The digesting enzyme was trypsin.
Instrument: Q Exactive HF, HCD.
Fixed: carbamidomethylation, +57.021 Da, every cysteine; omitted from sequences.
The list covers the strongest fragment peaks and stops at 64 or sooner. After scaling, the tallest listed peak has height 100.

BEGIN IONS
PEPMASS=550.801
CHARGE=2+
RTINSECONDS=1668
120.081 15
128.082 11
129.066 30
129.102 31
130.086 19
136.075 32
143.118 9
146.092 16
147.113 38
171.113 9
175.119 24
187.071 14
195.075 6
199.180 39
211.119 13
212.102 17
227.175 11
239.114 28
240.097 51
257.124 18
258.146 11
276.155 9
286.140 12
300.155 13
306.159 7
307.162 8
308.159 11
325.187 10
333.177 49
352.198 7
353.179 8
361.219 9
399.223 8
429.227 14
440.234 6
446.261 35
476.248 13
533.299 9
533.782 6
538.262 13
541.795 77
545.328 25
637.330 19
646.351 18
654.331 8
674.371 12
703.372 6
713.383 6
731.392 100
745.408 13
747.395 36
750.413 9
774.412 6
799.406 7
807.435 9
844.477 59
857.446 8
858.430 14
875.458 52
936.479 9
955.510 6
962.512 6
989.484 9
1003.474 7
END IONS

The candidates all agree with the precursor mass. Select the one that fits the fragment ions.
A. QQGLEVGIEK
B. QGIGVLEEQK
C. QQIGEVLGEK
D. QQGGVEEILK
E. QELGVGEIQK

Option C.

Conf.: 99%
Peak assignments: 129.102 is y1-H2O, 130.086 is y1-NH3, 143.118 is internal-IG-CO, 147.113 is y1, 171.113 is internal-IG, 187.071 is internal-GE, 239.114 is b2-H2O, 240.097 is b2-NH3, 257.124 is b2, 258.146 is y2-H2O, 276.155 is y2, 286.140 is internal-GEV, 300.155 is internal-IGE, 333.177 is y3, 352.198 is b3-H2O, 353.179 is b3-NH3, 399.223 is internal-IGEV, 446.261 is y4, 538.262 is b5-H2O, 541.795 is precursor-H2O^2, 545.328 is y5, 637.330 is b6-H2O, 674.371 is y6, 713.383 is y7-H2O, 731.392 is y7, 750.413 is b7-H2O, 807.435 is b8-H2O, 844.477 is y8, 936.479 is b9-H2O, 955.510 is y9-NH3